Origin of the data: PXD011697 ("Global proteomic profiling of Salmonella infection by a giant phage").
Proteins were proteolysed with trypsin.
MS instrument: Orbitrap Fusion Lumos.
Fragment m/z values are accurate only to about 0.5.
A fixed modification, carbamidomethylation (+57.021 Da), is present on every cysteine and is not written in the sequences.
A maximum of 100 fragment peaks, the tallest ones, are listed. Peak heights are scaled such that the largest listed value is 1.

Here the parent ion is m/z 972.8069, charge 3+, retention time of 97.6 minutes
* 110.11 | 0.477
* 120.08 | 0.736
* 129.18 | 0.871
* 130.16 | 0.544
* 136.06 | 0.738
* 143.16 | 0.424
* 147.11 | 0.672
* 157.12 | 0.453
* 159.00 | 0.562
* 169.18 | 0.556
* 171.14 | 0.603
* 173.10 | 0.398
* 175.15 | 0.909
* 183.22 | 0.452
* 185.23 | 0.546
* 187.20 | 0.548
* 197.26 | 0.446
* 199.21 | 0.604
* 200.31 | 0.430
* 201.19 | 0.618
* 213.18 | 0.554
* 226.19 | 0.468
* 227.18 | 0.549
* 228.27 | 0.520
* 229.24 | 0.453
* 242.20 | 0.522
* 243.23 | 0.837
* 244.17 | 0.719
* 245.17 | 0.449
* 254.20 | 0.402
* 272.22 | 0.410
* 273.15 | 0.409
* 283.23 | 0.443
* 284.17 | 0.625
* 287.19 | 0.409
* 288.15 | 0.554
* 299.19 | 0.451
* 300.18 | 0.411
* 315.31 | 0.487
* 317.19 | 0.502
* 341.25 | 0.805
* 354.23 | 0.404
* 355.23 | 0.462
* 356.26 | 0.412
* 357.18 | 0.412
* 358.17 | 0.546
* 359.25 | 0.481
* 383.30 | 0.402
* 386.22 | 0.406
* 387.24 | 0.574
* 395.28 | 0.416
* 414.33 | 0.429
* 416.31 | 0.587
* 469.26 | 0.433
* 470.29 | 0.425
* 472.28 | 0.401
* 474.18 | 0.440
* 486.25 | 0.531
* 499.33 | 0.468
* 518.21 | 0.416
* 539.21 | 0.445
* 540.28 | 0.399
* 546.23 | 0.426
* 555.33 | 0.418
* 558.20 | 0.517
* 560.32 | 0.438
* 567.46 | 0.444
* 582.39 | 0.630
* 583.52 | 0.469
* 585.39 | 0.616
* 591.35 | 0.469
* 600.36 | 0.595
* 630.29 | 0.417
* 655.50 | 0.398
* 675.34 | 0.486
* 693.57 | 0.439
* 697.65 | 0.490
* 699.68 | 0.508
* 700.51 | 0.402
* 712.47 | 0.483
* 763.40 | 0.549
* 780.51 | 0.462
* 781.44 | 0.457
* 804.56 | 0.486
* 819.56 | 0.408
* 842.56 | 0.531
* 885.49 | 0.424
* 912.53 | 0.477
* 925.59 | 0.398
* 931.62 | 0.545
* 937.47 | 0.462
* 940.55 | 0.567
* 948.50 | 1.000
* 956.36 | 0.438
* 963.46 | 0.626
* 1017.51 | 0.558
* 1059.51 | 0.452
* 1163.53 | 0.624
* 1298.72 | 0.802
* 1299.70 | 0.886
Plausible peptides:
1. SLSAQLINEAQNELELSQGSEDNEGIK [very strong]
Mods: none
Intensity explained: 13%
Bond coverage: 9 of 26
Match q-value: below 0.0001
Neutral mass: 2915.399 Da
Order not shown by the fragments: S1-L2, A4-L6, I7-L16, S17-Q18, G19-E21, N23-E24, G25-I26
What each peak is:
948.50 → y9
147.11 → y1
1163.53 → y11
201.19 → b2
600.36 → b6
288.15 → b3
242.20 → y2-H2O
317.19 → y3
675.34 → y6
299.19 → y3-H2O
560.32 → y5
173.10 → a2